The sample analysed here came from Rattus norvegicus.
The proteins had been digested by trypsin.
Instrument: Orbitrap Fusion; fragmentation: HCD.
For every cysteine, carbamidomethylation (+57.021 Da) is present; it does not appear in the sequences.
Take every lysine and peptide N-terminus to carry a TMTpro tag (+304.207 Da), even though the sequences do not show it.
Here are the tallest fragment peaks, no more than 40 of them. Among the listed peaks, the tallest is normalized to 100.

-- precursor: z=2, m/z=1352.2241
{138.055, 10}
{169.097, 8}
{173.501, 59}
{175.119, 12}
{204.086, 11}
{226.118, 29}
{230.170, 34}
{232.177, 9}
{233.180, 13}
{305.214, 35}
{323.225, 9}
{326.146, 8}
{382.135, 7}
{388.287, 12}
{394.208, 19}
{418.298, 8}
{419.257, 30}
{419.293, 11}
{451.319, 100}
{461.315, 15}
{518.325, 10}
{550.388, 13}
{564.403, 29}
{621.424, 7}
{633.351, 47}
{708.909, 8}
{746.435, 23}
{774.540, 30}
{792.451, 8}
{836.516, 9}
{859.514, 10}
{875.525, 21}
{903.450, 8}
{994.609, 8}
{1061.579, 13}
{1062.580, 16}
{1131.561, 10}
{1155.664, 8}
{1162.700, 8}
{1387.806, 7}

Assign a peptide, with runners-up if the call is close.
- NVDLLSDMVQEHDEPILK: 99%

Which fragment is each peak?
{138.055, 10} [?]
{169.097, 8} [?]
{173.501, 59} [?]
{175.119, 12} [?]
{204.086, 11} [?]
{226.118, 29} [?]
{230.170, 34} [?]
{232.177, 9} [?]
{233.180, 13} [?]
{305.214, 35} [cleaved tag]
{323.225, 9} [?]
{326.146, 8} [?]
{382.135, 7} [int EHD]
{388.287, 12} [?]
{394.208, 19} [?]
{418.298, 8} [?]
{419.257, 30} [b1]
{419.293, 11} [?]
{451.319, 100} [y1]
{461.315, 15} [?]
{518.325, 10} [b2]
{550.388, 13} [?]
{564.403, 29} [y2]
{621.424, 7} [?]
{633.351, 47} [b3]
{708.909, 8} [?]
{746.435, 23} [b4]
{774.540, 30} [y4]
{792.451, 8} [?]
{836.516, 9} [?]
{859.514, 10} [b5]
{875.525, 21} [?]
{903.450, 8} [?]
{994.609, 8} [?]
{1061.579, 13} [b7]
{1062.580, 16} [b7 isotope]
{1131.561, 10} [?]
{1155.664, 8} [y7]
{1162.700, 8} [?]
{1387.806, 7} [?]

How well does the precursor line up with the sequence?
A theoretical m/z of 1352.2296 puts the error at -4.1 ppm.